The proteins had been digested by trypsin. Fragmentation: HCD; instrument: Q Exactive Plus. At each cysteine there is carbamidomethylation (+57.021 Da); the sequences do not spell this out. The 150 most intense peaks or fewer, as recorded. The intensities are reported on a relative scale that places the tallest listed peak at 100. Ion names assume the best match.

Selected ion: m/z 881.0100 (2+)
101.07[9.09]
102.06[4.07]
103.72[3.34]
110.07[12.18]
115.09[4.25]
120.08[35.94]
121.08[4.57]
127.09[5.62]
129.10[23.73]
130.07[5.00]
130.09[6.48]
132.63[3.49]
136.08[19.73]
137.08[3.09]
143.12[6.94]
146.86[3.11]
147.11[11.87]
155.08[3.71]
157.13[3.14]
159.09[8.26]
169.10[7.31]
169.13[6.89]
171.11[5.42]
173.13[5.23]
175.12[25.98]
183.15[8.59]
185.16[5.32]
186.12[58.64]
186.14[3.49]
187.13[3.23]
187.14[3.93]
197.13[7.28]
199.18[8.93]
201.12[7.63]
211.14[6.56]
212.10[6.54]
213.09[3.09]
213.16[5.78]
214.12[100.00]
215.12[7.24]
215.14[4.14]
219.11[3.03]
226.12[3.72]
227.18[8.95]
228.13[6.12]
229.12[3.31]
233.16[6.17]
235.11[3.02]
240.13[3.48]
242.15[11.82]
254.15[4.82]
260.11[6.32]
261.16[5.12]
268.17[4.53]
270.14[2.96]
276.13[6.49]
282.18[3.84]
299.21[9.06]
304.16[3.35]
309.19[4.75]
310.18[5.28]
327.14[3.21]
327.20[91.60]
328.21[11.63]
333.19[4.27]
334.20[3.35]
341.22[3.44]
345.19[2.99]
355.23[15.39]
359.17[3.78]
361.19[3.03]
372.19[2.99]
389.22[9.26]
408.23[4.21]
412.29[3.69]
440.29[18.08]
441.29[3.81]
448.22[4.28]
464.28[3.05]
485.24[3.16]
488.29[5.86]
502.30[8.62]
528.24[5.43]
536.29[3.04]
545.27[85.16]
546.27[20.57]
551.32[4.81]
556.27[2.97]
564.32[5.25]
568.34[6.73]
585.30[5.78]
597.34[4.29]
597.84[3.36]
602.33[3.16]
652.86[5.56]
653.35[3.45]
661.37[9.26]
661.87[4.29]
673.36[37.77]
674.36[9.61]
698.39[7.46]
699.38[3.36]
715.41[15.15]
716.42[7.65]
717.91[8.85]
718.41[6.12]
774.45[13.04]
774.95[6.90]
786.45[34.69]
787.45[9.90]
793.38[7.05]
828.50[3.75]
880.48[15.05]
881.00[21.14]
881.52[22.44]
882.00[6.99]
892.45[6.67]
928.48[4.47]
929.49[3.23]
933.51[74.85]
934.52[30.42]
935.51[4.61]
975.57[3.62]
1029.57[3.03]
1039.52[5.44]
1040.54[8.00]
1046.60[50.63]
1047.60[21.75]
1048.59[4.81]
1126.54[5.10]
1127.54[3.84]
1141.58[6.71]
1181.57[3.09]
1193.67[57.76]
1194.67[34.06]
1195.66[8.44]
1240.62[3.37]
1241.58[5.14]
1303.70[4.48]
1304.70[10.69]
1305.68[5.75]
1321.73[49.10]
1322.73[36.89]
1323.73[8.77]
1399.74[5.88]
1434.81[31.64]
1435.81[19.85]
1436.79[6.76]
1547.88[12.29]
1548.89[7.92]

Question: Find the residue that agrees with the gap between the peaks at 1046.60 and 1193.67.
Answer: Measured gap 147.07 versus residue mass 147.07: a match to phenylalanine (F).

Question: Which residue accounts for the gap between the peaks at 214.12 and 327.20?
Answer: They sit 113.08 apart, and that matches leucine or isoleucine (L/I) (residue mass 113.08).

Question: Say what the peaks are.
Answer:
  175.12 y1 +R
  304.16 y2 +E
  448.22 y4 +GS
  545.27 y5 +P
  673.36 y6 +K
  786.45 y7 +L
  933.51 y8 +F
  1046.60 y9 +I
  1193.67 y10 +F
  597.34 y10^2
  1321.73 y11 +Q
  661.37 y11^2
  1434.81 y12 +L
  717.91 y12^2
  1547.88 y13 +L
  774.45 y13^2
  214.12 b2 +NV
  327.20 b3 +L
  440.29 b4 +L
  568.34 b5 +Q
  715.41 b6 +F
  828.50 b7 +I
  975.57 b8 +F
  528.24 y5-NH3
  1029.57 y9-NH3
  1304.70 y11-NH3
  652.86 y11-NH3^2
  309.19 b3-H2O
  310.18 b3-NH3
  551.32 b5-NH3
  698.39 b6-NH3
  186.12 a2
  299.21 a3
  412.29 a4
  127.09 PG-CO internal
  155.08 PG internal
  185.16 VL-CO internal
  199.18 LL-CO internal
  213.16 VL internal
  227.18 LL internal
  233.16 FI-CO internal
  242.15 LQ internal
  261.16 FI internal
  276.13 QF internal
  355.23 LLQ internal
  389.22 LQF internal
  408.23 FIF internal
  502.30 LLQF internal
  536.29 QFIF internal
  101.07 immonium Q
  102.06 immonium E
  120.08 immonium F
  121.08 immonium F iso1
  187.13 a2 iso1
  215.12 b2 iso1
  328.21 b3 iso1
  441.29 b4 iso1
  546.27 y5 iso1
  597.84 y10^2 iso1
  653.35 y11-NH3^2 iso1
  661.87 y11^2 iso1
  674.36 y6 iso1
  716.42 b6 iso1
  718.41 y12^2 iso1
  774.95 y13^2 iso1
  787.45 y7 iso1
  934.52 y8 iso1
  1047.60 y9 iso1
  1194.67 y10 iso1
  1195.66 y10 iso2
  1322.73 y11 iso1
  1323.73 y11 iso2
  1435.81 y12 iso1
  1548.89 y13 iso1

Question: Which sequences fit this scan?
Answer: NVLLQFIFLKPGSER
Probability correct: 99%

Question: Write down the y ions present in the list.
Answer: y1, y2, y4, y5, y6, y7, y8, y9, y10, y11, y12 and y13.

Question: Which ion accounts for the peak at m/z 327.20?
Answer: It is b3 at m/z 327.20: the first 3 residues (NVL), charge 1+.